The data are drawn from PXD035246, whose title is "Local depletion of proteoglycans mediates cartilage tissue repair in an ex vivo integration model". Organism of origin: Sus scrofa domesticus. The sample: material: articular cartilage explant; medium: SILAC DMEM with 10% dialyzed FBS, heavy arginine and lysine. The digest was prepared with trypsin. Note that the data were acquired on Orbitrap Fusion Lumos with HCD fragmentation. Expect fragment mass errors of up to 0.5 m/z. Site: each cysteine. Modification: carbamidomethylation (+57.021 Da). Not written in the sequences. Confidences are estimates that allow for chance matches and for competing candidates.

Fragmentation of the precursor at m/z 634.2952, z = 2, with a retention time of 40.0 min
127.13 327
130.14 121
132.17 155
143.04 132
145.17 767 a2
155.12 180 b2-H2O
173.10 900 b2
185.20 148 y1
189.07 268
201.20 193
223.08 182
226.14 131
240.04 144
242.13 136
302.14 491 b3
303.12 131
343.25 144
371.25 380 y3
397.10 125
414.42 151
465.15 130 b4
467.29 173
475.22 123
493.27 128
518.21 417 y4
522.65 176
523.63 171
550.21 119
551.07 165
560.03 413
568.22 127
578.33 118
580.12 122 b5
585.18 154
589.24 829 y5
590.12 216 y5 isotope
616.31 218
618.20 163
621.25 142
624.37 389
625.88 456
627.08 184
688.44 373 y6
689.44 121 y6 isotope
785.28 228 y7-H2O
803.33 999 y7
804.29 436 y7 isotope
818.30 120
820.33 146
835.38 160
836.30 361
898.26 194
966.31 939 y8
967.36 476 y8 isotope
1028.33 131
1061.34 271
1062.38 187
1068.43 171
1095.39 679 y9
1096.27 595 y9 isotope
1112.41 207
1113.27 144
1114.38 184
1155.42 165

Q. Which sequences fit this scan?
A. TAEYDVAFGER(+10.01) - 99%

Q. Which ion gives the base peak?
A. m/z 803.33 = y7; the last 7 residues (DVAFGER), charge 1+.

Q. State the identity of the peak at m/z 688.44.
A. You are looking at y6 at m/z 688.44, which corresponds to the last 6 residues (VAFGER), charge 1+.

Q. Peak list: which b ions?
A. b2, b3, b4 and b5.

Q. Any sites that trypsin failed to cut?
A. Zero.